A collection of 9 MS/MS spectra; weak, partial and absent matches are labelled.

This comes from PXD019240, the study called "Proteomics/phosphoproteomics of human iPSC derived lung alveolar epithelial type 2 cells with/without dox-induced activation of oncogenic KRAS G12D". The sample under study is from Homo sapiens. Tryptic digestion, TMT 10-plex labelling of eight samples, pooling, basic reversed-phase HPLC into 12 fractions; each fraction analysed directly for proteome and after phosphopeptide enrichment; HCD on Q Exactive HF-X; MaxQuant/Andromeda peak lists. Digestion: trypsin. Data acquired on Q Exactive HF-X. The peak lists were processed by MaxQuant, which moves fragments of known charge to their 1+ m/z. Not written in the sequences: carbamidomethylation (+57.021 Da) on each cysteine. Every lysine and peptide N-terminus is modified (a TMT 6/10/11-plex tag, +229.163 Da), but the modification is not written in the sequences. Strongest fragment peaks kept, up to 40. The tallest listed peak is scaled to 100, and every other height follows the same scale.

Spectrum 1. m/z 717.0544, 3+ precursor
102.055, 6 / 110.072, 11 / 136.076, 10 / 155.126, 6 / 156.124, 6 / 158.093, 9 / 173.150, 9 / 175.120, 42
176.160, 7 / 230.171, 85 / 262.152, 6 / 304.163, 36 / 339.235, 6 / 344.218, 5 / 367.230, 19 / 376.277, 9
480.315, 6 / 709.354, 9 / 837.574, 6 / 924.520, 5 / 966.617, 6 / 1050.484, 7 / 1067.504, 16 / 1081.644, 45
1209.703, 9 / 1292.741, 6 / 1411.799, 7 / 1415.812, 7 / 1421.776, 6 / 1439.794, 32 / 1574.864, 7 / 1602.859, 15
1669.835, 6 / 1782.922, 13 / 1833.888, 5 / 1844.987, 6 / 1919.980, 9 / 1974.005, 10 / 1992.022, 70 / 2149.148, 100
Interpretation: VETQTEELKQNESR (confidence 0.60)
Peak identities:
imm E	102.055
y1-NH3	158.093
y1	175.120
whole tag	230.171
y2	262.152
parent	2149.148

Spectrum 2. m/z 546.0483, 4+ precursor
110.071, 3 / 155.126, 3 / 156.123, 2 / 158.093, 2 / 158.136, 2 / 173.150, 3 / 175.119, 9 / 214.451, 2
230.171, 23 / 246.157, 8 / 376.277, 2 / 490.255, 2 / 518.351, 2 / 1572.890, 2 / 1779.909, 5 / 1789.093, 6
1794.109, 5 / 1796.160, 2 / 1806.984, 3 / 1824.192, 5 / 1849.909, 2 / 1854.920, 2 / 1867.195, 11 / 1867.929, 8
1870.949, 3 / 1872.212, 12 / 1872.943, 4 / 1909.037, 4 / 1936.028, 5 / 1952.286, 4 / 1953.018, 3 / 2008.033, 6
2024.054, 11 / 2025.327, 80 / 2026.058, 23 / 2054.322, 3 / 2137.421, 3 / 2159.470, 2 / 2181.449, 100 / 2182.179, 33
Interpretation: MEQANKKCEEAR (confidence 0.90)
Peak identities:
y1-NH3	158.093
y1	175.119
whole tag	230.171
y2	246.157
b2	490.255
b9	1806.984
b10	1936.028

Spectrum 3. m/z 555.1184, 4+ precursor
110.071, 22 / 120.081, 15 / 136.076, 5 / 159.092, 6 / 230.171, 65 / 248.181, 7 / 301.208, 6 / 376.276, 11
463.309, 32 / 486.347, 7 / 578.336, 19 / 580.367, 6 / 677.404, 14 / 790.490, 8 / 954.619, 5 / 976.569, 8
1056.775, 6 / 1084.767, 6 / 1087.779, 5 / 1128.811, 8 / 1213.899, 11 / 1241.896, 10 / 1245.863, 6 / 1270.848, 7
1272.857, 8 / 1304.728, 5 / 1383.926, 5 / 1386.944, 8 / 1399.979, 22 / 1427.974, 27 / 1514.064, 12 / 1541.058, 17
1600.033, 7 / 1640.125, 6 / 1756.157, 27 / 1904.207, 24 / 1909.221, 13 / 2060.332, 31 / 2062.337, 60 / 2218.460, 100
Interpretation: AIKKIWLVDSK (confidence 0.99)
Peak identities:
imm W	159.092
whole tag	230.171
b1	301.208
y1	376.276
y2	463.309
y3	578.336
y4	677.404
y5	790.490
y6	976.569
b4	1128.811
a5	1213.899
b5	1241.896
a6	1399.979
b6	1427.974
b7	1541.058
b8	1640.125

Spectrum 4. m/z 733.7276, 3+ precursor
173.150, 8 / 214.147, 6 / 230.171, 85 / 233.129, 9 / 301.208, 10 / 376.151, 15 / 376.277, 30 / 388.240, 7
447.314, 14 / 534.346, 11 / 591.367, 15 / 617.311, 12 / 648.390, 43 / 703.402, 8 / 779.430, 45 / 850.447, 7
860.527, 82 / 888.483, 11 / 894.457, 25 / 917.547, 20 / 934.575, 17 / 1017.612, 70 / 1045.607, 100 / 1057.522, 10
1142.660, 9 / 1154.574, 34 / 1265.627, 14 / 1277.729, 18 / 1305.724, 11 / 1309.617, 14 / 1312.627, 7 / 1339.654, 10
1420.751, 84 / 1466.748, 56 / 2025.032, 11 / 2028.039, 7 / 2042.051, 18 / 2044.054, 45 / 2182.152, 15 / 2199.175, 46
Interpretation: ASKDGQPYDMGGSAK (confidence 0.99)
Peak identities:
whole tag	230.171
b1	301.208
int PYD	376.151
y1	376.277
b2	388.240
y2	447.314
y3	534.346
y4	591.367
y5	648.390
y6	779.430
b4	860.527
y7	894.457
b5	917.547
a6	1017.612
b6	1045.607
y8	1057.522
b7	1142.660
y9	1154.574
a8	1277.729
b8	1305.724
y11	1339.654
b9	1420.751
parent	2199.175

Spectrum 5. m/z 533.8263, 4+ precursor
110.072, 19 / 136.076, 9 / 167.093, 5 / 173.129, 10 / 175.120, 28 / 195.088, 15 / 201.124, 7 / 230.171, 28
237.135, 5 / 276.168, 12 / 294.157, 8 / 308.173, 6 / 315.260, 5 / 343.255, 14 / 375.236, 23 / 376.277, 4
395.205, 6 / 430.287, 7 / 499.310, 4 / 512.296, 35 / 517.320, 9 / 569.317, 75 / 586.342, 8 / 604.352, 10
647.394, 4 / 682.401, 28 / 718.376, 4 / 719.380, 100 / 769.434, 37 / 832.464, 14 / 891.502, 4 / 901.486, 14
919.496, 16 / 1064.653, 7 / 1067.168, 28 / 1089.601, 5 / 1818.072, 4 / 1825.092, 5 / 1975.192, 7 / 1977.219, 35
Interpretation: KYVSQYYPKLR (confidence 0.60) or TVSSSKIFFKGSR selected as M+1 (confidence 0.10)
Different peptides fit this precursor.
Peak identities for the leading candidate:
imm Y	136.076
y1	175.120
whole tag	230.171
b5	1064.653

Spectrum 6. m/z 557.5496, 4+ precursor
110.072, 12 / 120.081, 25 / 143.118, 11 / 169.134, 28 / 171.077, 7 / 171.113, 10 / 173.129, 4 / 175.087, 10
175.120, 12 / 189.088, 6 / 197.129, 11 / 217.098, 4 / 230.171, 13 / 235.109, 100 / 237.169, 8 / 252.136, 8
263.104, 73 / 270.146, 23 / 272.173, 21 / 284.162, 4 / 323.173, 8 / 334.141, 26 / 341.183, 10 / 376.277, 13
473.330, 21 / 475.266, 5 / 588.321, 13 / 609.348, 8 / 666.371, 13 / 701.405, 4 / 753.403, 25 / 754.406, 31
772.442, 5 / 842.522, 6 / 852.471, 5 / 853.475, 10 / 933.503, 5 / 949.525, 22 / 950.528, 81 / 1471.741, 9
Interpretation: TQELAFATHQDPADPK (confidence 0.90)
Peak identities:
imm H	110.072
imm F	120.081
whole tag	230.171
y2²⁺	237.169
y1	376.277
y2	473.330
b3	588.321
b4	701.405
b5	772.442
b11	1471.741

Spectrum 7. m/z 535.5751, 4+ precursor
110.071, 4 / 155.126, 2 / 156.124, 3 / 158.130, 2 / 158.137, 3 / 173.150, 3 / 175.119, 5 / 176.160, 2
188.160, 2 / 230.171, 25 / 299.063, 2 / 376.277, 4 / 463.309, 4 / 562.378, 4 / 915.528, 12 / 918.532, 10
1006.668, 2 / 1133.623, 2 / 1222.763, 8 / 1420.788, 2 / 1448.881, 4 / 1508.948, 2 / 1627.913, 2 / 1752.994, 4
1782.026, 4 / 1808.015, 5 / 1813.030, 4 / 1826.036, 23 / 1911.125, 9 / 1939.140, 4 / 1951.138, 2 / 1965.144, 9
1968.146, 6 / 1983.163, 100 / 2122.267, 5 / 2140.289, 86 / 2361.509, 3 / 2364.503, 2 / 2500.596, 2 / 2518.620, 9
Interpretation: SEKDTNSKVSK (confidence 0.90)
Peak identities:
whole tag	230.171
y1	376.277
y2	463.309
y3	562.378
b4	918.532
y5	1006.668
b6	1133.623

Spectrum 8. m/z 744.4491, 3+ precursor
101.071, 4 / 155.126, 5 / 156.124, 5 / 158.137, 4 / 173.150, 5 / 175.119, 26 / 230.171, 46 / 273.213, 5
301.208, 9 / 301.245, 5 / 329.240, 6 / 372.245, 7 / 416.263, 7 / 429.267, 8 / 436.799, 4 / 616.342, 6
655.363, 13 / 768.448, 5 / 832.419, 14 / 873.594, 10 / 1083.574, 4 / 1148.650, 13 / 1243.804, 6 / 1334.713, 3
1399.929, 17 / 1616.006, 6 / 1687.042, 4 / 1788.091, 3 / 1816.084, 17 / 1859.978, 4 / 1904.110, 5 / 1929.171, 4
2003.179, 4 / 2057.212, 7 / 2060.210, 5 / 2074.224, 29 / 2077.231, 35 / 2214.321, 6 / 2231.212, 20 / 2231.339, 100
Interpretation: VQKLKDSEAELQR (confidence 0.99)
Peak identities:
imm Q	101.071
y1	175.119
whole tag	230.171
a1	301.245
b1	329.240
y3	416.263
y5	616.342
y7	832.419
b6	1399.929
b8	1616.006
b9	1687.042
a10	1788.091
b10	1816.084
b11	1929.171
b12	2057.212
parent	2231.339

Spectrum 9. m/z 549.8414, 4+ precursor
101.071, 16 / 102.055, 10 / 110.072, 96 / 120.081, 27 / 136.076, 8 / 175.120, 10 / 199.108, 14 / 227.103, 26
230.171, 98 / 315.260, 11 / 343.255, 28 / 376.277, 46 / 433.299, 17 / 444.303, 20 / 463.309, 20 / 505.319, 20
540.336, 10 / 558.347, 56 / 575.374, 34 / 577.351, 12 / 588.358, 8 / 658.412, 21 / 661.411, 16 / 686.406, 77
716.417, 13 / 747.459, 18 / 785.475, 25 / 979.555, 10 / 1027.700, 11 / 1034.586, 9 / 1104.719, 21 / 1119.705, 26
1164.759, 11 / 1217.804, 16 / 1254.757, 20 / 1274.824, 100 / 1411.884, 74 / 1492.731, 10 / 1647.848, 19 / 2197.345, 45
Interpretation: ITNQVHGLKGLNSK (confidence 0.99)
Peak identities:
imm Q	101.071
imm H	110.072
whole tag	230.171
a1	315.260
b1	343.255
y1	376.277
b2	444.303
y2	463.309
b3-H2O	540.336
b3	558.347
y3	577.351
a4	658.412
b4	686.406
y5	747.459
b5	785.475
b7	979.555
y6	1104.719
y7	1217.804
y8	1274.824
y9	1411.884